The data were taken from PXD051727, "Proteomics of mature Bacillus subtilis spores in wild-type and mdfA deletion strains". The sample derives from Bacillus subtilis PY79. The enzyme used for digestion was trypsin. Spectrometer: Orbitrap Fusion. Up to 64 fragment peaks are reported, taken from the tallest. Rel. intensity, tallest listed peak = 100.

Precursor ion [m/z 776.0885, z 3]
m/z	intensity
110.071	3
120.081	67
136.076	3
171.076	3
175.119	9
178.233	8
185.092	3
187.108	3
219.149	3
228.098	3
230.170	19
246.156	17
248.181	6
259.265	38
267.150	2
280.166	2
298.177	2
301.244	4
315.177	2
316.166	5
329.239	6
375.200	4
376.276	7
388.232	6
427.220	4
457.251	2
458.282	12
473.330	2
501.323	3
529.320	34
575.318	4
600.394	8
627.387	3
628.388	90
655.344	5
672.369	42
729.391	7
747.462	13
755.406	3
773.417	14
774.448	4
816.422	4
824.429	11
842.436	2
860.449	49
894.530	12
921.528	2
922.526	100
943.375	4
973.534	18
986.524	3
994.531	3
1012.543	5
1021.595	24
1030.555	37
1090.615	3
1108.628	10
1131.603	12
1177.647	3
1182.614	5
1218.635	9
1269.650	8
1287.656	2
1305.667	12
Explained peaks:
mz,ion
175.119,y(1)
246.156,y(2)
375.200,y(3)
575.318,y(5)
672.369,y(6)
773.417,y(7)
860.449,y(8)
973.534,y(9)
1030.555,y(10)
1131.603,y(11)
1218.635,y(12)
1305.667,y(13)
329.239,b(1)
458.282,b(2)
529.320,b(3)
628.388,b(4)
922.526,b(6)
1021.595,b(7)
1108.628,b(8)
655.344,y(6)-NH3
755.406,y(7)-H2O
842.436,y(8)-H2O
1012.543,y(10)-H2O
1287.656,y(13)-H2O
1090.615,b(8)-H2O
1177.647,b(9)-H2O
301.244,a(1)
501.323,a(3)
600.394,a(4)
894.530,a(6)
185.092,int(PS)
187.108,int(VS)
280.166,int(PSI-H2O)
298.177,int(PSI)
427.220,int(PSIE)
120.081,immonium F
230.170,intact tag
Leading candidate: [TMT6plex]-VEAVFFVSSTGLSTPSIEAR (prob. 99%)
Precursor mass error: +0.8 ppm
Bond coverage: 17 of 19
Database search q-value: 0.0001
Observed mass: 2325.244 Da